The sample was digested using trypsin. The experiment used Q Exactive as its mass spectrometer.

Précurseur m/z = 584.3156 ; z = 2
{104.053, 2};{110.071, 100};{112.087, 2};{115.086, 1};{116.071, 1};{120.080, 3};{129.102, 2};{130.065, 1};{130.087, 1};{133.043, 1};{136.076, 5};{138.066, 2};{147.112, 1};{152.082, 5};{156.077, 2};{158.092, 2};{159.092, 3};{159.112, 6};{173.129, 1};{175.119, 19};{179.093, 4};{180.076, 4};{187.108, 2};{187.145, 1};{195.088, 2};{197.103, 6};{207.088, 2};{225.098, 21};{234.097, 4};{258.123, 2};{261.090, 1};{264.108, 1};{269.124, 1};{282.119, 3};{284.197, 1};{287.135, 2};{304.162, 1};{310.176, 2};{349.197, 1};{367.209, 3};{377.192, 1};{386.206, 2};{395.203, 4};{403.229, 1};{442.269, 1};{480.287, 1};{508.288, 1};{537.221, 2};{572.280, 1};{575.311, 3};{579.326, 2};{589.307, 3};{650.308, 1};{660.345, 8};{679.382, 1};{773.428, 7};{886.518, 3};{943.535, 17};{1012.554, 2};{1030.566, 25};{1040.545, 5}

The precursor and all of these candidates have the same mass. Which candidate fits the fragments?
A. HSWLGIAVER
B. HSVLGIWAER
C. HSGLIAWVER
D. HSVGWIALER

C. Matched b and y fragment ions: 6 for A, 5 for B, 14 for C and 5 for D.

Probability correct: 99%
Interpreted peaks:
H immonium	110.071
R-NH3 immonium	112.087
y1-NH3+	158.092
W immonium	159.092
y1+	175.119
a2+	197.103
b2-H2O+	207.088
b2+	225.098
AW internal	258.123
b3-H2O+	264.108
b3+	282.119
GLI internal	284.197
y2-NH3+	287.135
y2+	304.162
a4+	367.209
b4-H2O+	377.192
y3-NH3+	386.206
b4+	395.203
y3+	403.229
b5+	508.288
y4-NH3+	572.280
precursor-H2O++	575.311
b6+	579.326
y4+	589.307
y5+	660.345
y6+	773.428
y7+	886.518
y8+	943.535
y9-H2O+	1012.554
y9+	1030.566